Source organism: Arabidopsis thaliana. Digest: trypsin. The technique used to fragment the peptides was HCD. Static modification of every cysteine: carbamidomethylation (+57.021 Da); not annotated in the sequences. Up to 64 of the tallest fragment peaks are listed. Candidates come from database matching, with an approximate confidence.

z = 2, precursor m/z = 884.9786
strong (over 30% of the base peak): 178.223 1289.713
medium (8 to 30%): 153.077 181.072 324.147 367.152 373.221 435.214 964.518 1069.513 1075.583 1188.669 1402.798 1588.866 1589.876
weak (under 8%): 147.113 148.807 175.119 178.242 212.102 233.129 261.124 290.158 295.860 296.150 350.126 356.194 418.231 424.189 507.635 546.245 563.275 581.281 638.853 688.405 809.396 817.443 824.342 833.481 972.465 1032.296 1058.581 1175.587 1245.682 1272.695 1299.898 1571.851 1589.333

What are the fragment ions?
175.12: y(1) +R; 373.22: y(3) +PT; 833.48: y(7); 1075.58: y(9) +NQ; 1188.67: y(10) +I; 1289.71: y(11) +T; 1402.80: y(12) +I; 1588.87: y(13) +W; 181.07: b(1) +[Carbamyl]-H; 367.15: b(2) +W; 581.28: b(4) +IT; 356.19: y(3)-NH3; 1272.70: y(11)-NH3; 1571.85: y(13)-NH3; 563.28: b(4)-H2O; 153.08: a(1); 1589.88: y(13) iso1

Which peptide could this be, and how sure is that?
[Carbamyl]-HWITINQLFTVPTR
P(correct): 0.85